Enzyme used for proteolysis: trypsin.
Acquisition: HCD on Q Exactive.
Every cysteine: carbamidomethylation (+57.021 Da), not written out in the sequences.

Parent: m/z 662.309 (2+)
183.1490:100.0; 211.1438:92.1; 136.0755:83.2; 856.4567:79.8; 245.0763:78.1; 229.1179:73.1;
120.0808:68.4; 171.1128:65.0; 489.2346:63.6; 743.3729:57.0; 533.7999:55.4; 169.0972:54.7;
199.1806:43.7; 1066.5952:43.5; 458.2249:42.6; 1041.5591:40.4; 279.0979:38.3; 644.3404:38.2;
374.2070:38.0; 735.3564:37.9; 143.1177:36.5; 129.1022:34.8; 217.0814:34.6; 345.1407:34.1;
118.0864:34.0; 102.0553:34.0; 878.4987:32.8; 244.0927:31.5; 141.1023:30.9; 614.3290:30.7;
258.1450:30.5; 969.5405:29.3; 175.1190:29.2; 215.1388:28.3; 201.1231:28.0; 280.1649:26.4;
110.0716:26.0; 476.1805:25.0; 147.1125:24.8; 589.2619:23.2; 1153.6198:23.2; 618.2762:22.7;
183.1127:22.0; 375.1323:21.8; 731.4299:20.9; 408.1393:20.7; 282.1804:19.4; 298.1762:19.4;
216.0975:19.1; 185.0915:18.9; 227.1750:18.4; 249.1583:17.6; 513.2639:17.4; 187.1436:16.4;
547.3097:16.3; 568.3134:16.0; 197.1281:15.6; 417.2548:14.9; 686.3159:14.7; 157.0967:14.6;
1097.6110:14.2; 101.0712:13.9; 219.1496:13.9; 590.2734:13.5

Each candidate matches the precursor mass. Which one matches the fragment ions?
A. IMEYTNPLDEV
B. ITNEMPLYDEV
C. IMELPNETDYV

Candidate B, ITNEMPLYDEV. Compare the matched b and y ions: 1 for A, 6 for B and 1 for C.

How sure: 0.99
Explained peaks: 102.0553 -> imm E; 118.0864 -> y1+; 136.0755 -> imm Y; 187.1436 -> a2+; 197.1281 -> b2-H2O+; 215.1388 -> b2+; 229.1179 -> y2-H2O+; 458.2249 -> b4+; 589.2619 -> b5+; 686.3159 -> b6+; 735.3564 -> y6+